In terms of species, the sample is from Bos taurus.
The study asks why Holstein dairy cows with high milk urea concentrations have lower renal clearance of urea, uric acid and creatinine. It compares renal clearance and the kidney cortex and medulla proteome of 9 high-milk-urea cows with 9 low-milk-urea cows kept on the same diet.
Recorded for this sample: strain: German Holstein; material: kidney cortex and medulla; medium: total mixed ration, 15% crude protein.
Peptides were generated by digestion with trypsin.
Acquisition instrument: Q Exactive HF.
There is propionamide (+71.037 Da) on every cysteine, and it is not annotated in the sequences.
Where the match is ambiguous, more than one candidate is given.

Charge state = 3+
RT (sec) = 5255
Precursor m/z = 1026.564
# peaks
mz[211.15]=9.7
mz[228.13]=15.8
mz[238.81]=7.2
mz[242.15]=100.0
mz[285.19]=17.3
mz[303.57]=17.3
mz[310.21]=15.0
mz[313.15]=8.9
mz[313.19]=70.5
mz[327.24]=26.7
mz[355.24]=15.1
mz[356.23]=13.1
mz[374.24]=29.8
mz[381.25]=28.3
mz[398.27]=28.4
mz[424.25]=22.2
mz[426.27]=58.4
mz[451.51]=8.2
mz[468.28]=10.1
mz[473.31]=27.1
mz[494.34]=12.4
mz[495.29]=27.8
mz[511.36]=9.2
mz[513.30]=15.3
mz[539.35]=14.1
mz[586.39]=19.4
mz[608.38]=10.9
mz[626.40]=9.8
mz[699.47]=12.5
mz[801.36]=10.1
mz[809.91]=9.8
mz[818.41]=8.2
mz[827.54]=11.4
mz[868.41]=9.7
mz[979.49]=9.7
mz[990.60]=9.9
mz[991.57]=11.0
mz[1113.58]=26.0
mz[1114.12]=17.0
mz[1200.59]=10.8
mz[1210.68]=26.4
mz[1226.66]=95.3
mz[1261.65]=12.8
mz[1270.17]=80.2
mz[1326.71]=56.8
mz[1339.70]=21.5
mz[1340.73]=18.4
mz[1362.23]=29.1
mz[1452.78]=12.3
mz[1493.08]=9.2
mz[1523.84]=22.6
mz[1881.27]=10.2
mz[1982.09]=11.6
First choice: LGALALSPEGSTSLEKALEGYYQLLVQVK, 0.99
PTMs: none
Formula: C140H229N33O44
Monoisotopic mass: 3076.6696 Da
Matched intensity: 71%
Backbone bonds with an ion: 15 of 28
Protein match: Cadherin-16 (CDH16, Q5E9G7)
Residues: 186-214
Species: Bos taurus
Order not fixed by the main ion series: L1-A3, P8-K16, G20-Y21, Q27-K29
Assigned peaks: 242.15: b(3) | 1226.66: y(22)^2+ | 1270.17: y(23)^2+ | 313.19: internal-GALA | 426.27: b(5) | 1326.71: y(24)^2+ | 374.24: y(3) | 1362.23: y(25)^2+ | 398.27: a(5) | 473.31: y(4) | 327.24: a(4) | 1210.68: y(10) | 1523.84: y(13) | 1339.70: y(11) | 586.39: y(5) | 285.19: y(5)-NH3^2+ | 228.13: internal-VQ | 355.24: b(4) | 539.35: b(6) | 356.23: y(3)-H2O | 1261.65: y(23)-NH3^2+ | 699.47: y(6) | 1452.78: y(12) | 827.54: y(7) | 608.38: b(7)-H2O | 990.60: y(8) | 626.40: b(7) | 511.36: a(6)